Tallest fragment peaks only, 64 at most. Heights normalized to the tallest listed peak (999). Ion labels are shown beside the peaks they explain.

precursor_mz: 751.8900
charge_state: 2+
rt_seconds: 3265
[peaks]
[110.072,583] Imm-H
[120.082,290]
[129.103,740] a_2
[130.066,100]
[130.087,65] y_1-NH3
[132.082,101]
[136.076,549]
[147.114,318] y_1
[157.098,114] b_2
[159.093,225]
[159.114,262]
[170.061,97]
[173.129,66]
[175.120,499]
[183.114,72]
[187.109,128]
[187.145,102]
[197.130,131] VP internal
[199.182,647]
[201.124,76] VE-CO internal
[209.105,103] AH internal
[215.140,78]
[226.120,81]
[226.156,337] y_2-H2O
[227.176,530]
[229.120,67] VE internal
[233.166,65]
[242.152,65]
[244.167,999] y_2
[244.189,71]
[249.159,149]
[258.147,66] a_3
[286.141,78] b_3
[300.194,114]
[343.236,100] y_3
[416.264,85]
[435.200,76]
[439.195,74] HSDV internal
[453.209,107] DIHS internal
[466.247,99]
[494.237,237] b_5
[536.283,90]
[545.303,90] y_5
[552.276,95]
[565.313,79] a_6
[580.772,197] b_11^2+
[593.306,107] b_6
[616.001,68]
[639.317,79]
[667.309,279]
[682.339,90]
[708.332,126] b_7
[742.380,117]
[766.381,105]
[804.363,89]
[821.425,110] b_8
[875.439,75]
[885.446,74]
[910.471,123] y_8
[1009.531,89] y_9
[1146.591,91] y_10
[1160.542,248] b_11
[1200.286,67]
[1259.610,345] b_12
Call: GVEAHVDIHSDVPK
Confidence: 90%
Mods: none; Theoretical neutral mass: 1501.7525 Da; Precursor error: +8.6 ppm; Intensity explained: 50%; Backbone bonds with an ion: 11 of 13; Source protein: Protein-arginine deiminase type-1 (PADI1, Q9ULC6); Measured neutral mass: 1501.765 Da

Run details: The sample is from Homo sapiens. The fragments were produced by HCD.